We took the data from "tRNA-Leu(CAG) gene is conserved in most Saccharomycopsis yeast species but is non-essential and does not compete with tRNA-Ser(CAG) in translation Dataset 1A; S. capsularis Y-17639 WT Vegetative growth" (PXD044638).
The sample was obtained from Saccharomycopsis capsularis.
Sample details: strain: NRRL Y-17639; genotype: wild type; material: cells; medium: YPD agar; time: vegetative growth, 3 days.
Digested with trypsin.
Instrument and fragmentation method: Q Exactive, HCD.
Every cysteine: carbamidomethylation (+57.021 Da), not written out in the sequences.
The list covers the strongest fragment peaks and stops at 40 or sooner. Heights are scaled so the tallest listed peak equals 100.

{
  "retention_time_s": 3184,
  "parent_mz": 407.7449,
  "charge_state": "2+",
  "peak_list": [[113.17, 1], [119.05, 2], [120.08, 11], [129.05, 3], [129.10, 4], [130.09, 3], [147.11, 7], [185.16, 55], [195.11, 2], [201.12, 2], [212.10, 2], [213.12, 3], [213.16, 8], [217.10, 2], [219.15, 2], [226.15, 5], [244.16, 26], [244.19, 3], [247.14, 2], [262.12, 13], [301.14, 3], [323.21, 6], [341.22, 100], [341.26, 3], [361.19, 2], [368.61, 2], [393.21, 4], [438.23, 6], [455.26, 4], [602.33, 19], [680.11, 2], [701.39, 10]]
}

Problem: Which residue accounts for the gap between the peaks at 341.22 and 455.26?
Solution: A gap of 114.04 fits asparagine (N), residue mass 114.04.

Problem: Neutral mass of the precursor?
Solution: 813.475 Da, where the mass equals 2 times (m/z − 1.00728).

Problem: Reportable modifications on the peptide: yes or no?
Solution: No modifications to list.

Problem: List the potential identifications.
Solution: IVFNPPK 0.99

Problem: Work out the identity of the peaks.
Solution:
ion	m/z
y1+	147.11
y2+	244.16
y3+	341.22
y4+	455.26
y5+	602.33
y6+	701.39
b2+	213.16
y1-H2O+	129.10
y1-NH3+	130.09
y2-H2O+	226.15
y3-H2O+	323.21
y4-NH3+	438.23
a2+	185.16
int PP	195.11
int NP	212.10
int VF-CO	219.15
int VF	247.14
int FN	262.12
int VFN	361.19
imm(F)	120.08

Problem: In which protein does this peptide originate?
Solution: quinol--cytochrome-c reductase (DASC09_011770, A0AAV5QGE0, Saccharomycopsis crataegensis), residues 295 to 301.

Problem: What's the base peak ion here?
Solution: What appears at m/z 341.22 is y3+, namely the last 3 residues (PPK), charge 1+.

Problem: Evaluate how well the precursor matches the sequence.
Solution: The deviation from the calculated m/z of 407.7447 is +0.5 ppm.

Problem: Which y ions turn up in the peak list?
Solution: y1, y2, y3, y4, y5 and y6.